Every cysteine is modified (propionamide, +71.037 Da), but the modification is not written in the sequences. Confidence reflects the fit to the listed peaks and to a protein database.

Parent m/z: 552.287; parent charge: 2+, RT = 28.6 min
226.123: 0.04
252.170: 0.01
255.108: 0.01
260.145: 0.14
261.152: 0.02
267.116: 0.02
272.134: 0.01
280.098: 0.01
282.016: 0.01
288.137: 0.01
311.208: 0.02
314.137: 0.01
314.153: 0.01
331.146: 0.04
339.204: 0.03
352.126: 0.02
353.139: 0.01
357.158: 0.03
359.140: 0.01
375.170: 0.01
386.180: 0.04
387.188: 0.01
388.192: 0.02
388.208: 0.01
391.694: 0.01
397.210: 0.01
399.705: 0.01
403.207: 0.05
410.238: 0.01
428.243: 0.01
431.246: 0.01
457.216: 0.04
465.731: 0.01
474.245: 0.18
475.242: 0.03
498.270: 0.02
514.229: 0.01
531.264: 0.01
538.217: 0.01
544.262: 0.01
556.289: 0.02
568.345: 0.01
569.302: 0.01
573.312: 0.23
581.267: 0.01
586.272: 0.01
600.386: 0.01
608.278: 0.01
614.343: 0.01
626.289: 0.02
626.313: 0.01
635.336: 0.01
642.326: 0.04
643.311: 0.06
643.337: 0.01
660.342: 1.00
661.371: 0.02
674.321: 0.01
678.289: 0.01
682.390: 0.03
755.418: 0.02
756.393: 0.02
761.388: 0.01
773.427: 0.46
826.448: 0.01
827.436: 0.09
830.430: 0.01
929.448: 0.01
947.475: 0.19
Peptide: GVCISVANNR
Confidence in the match: 99%
Alternative assignments: nothing close
Modifications: only the fixed ones
Elemental formula: C44H78N16O15S
Theoretical neutral mass: 1102.5553 Da
Explained intensity: 77%
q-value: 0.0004
Specificity: one end was not made by the enzyme
Residues whose order the peaks leave open: G1-V2
Assigned peaks:
ion	m/z
y3	403.21
y4	474.25
y5	573.31
y6	660.34
y7	773.43
y8	947.48
b3	331.15
b5	531.26
b9	929.45
y2-NH3	272.13
y3-NH3	386.18
y4-NH3	457.22
y5-NH3	556.29
y6-H2O	642.33
y6-NH3	643.31
y7-H2O	755.42
y7-NH3	756.39
y8-NH3 2+	465.73
CI-CO internal	260.15
CI internal	288.14
CIS-H2O internal	357.16
CIS internal	375.17

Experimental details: Sample source (organism): Homo sapiens. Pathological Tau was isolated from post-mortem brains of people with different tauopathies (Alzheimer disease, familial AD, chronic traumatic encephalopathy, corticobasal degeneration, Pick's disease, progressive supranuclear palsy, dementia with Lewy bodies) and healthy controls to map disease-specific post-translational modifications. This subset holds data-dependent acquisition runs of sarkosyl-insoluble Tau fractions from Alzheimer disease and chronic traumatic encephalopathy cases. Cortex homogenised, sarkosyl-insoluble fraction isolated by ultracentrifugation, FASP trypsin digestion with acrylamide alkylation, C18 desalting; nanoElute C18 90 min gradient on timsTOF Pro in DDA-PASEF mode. Conditions of this sample: material: cerebral cortex; clinical group: Alzheimer disease; extract: sarkosyl-insoluble fraction. The sample was digested using trypsin. Acquired on timsTOF Pro.